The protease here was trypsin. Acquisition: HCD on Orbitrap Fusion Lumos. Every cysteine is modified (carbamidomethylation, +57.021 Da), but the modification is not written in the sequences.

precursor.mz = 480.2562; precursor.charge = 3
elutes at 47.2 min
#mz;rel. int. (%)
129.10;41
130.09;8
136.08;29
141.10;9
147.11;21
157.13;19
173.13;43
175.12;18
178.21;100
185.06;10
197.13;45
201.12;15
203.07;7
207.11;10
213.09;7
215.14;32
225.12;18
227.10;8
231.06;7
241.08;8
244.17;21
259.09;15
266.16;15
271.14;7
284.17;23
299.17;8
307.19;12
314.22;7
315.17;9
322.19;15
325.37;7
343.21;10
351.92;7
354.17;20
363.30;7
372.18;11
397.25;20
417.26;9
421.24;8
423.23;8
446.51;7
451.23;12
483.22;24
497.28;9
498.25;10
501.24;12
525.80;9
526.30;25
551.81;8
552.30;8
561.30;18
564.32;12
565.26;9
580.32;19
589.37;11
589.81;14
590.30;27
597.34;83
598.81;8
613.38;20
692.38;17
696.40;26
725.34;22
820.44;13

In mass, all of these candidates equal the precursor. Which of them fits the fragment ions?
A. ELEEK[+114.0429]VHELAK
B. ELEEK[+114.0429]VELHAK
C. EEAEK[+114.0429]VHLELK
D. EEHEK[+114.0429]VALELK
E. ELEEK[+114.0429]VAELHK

E, which is ELEEK[+114.0429]VAELHK.

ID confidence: 0.99
Peak identities:
147.11: y1 +K
284.17: y2 +H
397.25: y3 +L
526.30: y4 +E
597.34: y5 +A
299.17: y5^2
696.40: y6 +V
598.81: y9^2 +EEK[+114.0429]
372.18: b5^2
129.10: y1-18
130.09: y1-17
266.16: y2-18
580.32: y5-17
589.81: y9-18^2
590.30: y9-17^2
225.12: b2-18
354.17: b3-18
483.22: b4-18
725.34: b5-18
215.14: a2